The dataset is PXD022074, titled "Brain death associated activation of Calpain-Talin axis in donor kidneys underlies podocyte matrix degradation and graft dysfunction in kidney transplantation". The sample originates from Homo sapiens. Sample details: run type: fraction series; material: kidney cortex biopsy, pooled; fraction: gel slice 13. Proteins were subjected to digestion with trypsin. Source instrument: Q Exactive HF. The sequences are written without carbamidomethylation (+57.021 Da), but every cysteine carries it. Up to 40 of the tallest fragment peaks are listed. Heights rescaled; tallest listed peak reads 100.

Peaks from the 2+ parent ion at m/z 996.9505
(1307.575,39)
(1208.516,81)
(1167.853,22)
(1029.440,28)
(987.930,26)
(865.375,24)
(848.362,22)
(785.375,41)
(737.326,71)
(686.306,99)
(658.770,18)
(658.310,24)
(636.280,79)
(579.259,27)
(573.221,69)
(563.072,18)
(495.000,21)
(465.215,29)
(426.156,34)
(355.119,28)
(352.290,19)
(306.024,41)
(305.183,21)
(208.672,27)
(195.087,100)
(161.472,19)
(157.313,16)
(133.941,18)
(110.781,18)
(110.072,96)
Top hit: HGCAFLVDEVQTGGGCTGK - 99%
Chemical formula: C82H129N25O29S2
Monoisotopic mass: 1991.8829 Da
Species: Homo sapiens
Precursor neutral mass: 1991.886 Da
Stretches of unproven order: H1-G2, D8-E9, T17-K19
Peak assignments: b2 at 195.087; b6 at 686.306; imm(H) at 110.072; y12 at 1208.516; y7 at 636.280; y8 at 737.326; b5 at 573.221; b7 at 785.375; y13 at 1307.575; b4 at 426.156; y4 at 465.215; b3 at 355.119; b9 at 1029.440; y6 at 579.259; precursor-18^2+ at 987.930; y9 at 865.375; a6 at 658.310; y9-17 at 848.362; y3 at 305.183